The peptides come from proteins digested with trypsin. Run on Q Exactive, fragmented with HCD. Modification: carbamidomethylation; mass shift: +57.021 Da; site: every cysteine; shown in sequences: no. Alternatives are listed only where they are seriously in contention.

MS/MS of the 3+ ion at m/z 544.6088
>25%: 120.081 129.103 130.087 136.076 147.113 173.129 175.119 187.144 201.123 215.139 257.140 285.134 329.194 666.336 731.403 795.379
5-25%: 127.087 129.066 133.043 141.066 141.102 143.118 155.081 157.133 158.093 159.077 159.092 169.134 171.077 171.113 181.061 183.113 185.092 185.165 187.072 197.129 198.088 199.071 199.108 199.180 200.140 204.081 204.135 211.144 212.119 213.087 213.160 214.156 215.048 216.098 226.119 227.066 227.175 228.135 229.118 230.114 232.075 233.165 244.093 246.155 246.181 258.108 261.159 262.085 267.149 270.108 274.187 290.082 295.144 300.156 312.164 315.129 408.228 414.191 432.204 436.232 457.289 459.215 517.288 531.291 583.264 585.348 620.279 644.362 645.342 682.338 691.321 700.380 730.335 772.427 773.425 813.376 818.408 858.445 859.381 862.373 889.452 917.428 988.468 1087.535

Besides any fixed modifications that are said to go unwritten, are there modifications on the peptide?
No modifications to list.

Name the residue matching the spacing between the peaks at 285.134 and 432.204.
The gap equals 147.070 and corresponds to phenylalanine (F), which has a residue mass of 147.068.

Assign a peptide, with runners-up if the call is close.
HFFLVAGCDGAKPGR
Confidence: 0.99

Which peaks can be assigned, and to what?
120.081 (F immonium) | 133.043 (C(cam) immonium) | 158.093 (y1-NH3) | 175.119 (y1) | 228.135 (VAG internal) | 244.093 (DGA internal) | 257.140 (a2) | 285.134 (b2) | 312.164 (y3-NH3) | 329.194 (y3) | 408.228 (FFL internal) | 414.191 (b3-H2O) | 432.204 (b3) | 457.289 (y4) | 459.215 (y9^2) | 585.348 (y6) | 644.362 (b5) | 700.380 (y7) | 917.428 (y9) | 988.468 (y10) | 1087.535 (y11)

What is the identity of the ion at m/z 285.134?
m/z 285.134 represents b2, namely the first 2 residues (HF), charge 1+.

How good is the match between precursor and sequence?
Error in ppm: +0.5 (calculated m/z 544.6086).

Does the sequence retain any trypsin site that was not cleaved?
It has none.

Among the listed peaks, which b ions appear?
b2, b3 and b5.